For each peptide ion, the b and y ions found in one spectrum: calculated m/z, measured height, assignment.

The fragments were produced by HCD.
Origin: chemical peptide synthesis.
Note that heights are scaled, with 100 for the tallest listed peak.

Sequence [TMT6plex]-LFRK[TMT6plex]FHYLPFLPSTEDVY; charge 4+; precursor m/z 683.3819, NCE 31
182.081  15% "y1", 281.150  5% "y2", 521.990  5% "b8^3", 554.341  2% "b9^3", 603.364  33% "b10^3",
641.059  100% "b11^3", 673.410  2% "b12^3", 702.420  12% "b13^3", 725.940  4% "b7^2", 736.103  2% "b14^3",
779.117  6% "b15^3", 782.482  14% "b8^2", 817.459  73% "b16^3", 904.542  13% "b10^2", 961.084  31% "b11^2",
1053.127  1% "b13^2", 1225.685  2% "b16^2"